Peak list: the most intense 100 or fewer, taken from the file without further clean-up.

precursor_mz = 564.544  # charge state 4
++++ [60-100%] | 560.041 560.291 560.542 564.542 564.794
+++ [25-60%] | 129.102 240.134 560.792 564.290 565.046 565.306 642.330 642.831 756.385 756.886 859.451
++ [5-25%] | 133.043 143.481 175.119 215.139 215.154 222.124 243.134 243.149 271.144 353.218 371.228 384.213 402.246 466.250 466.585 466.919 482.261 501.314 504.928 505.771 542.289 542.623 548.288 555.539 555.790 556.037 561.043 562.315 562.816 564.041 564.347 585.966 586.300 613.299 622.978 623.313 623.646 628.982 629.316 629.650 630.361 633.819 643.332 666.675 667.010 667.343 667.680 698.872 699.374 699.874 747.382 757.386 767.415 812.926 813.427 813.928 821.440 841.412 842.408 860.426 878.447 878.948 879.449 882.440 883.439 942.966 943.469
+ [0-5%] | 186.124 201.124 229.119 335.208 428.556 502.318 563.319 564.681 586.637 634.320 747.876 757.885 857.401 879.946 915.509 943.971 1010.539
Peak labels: immonium C(cam) 133.043 | y1+ 175.119 | int. LD-CO 201.124 | int. IE-CO 215.139 | int. LD 229.119 | b2-H2O+ 240.134 | int. IE 243.134 | b3-H2O+ 353.218 | b3+ 371.228 | y6++ 384.213 | y3+ 402.246 | y10+++ 428.556 | y11+++ 466.250 | y11+++ isotope 466.585 | y11+++ 2nd isotope 466.919 | b4-H2O+ 482.261 | y4+ 501.314 | y4+ isotope 502.318 | y8++ 505.771 | y13+++ 542.289 | y13+++ isotope 542.623 | parent-H2O++++ 560.041 | parent-NH3++++ 560.291 | parent-NH3++++ isotope 560.542 | parent-NH3++++ 2nd isotope 560.792 | parent-NH3++++ 3rd isotope 561.043 | y9++ 562.315 | y9++ isotope 562.816 | y9++ 2nd isotope 563.319 | parent++++ 564.542 | parent++++ isotope 564.794 | parent++++ 2nd isotope 565.046 | y14+++ 585.966 | y14+++ isotope 586.300 | y14+++ 2nd isotope 586.637 | b5-H2O+ 613.299 | b10++ 623.313 | y15+++ 628.982 | y15+++ isotope 629.316 | y15+++ 2nd isotope 629.650 | y5+ 630.361 | y10-NH3++ 633.819 | y10-NH3++ isotope 634.320 | y10++ 642.330 | y10++ isotope 642.831 | y10++ 2nd isotope 643.332 | y16+++ 666.675 | y16+++ isotope 667.010 | y16+++ 2nd isotope 667.343 | y16+++ 3rd isotope 667.680 | y11++ 698.872 | y11++ isotope 699.374 | y11++ 2nd isotope 699.874 | y12-H2O++ 747.382 | y12++ 756.385 | y12++ isotope 756.886 | y12++ 2nd isotope 757.386 | y12++ 3rd isotope 757.885 | y6+ 767.415 | y13++ 812.926 | y13++ isotope 813.427 | y13++ 2nd isotope 813.928 | b7-H2O+ 841.412 | b7-H2O+ isotope 842.408 | y14++ 878.447 | y14++ isotope 878.948 | y14++ 2nd isotope 879.449 | y14++ 3rd isotope 879.946 | y7+ 882.440 | y7+ isotope 883.439 | y15++ 942.966 | y15++ isotope 943.469 | y15++ 2nd isotope 943.971 | y8+ 1010.539
Ranked matches: {"EKIEMLDLC[Carbamidomethyl]LKDHEVNIR": "high, 99%"}
Modified residues: carbamidomethylation on C9
Calculated mass: 2254.1450 Da
Intensity explained: 80%
Cleavages seen: 15 of 17
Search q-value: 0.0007
From protein: Condensin complex subunit capg-1 (capg-1, G5EFJ4)
Position in protein: 339-356
Species: Caenorhabditis elegans
Measured neutral mass: 2254.147 Da
Residues whose order the peaks leave open: E1-K2, N16-I17

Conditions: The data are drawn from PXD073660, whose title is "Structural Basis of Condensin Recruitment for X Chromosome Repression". The sample was sourced from Caenorhabditis elegans. The study asks how the C. elegans dosage compensation condensin IDC is recruited to the X chromosomes and identifies SDC-3 as an adaptor binding the DPY-27 elbow. Purified recombinant condensin IDC subcomplexes and SDC-3 fragments were cross-linked with BS3 and analysed by cross-linking mass spectrometry to support cryo-EM structural modelling. Sample details: treatment: BS3 cross-linking; dose: 0.5 mM BS3; extract: in-gel trypsin digest of cross-linked bands. The digest was prepared with trypsin. Spectra were acquired on Orbitrap Ascend.